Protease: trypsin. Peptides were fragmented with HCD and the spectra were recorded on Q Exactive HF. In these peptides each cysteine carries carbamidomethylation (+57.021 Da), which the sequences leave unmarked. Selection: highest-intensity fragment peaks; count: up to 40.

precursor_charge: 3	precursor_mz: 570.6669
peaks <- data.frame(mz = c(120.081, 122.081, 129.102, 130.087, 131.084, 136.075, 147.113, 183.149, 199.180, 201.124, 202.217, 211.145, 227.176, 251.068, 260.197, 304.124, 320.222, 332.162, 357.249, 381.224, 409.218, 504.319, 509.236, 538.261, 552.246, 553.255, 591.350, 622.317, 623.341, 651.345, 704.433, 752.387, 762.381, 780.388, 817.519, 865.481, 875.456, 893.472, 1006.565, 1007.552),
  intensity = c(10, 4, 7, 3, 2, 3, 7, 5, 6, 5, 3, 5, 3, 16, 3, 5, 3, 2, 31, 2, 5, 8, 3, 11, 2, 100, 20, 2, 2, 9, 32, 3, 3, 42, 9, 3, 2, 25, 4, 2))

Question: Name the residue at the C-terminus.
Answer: Lysine [K].

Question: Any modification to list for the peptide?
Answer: No, nothing to report.

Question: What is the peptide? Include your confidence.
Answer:
1. SALHELEIILSFPLK	99%

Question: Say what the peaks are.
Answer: {"120.081": "immonium F", "129.102": "y1-H2O+", "130.087": "y1-NH3+", "131.084": "a2+", "147.113": "y1+", "183.149": "PL-CO internal", "199.180": "II-CO internal", "201.124": "LS internal", "211.145": "PL internal", "227.176": "II internal", "260.197": "y2+", "332.162": "SFP internal", "357.249": "y3+", "381.224": "a4+", "409.218": "b4+", "504.319": "y4+", "509.236": "HELE internal", "538.261": "b5+", "591.350": "y5+", "651.345": "b6+", "704.433": "y6+", "762.381": "b7-H2O+", "780.388": "b7+", "817.519": "y7+", "865.481": "a8+", "875.456": "b8-H2O+", "893.472": "b8+", "1006.565": "b9+"}

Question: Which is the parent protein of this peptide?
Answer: Acyl-CoA dehydrogenase family member 10 (pdam_00017335, A0A3M6UIN2, Pocillopora damicornis), residues 203 to 217 (not unique: other genes encoding it, 1).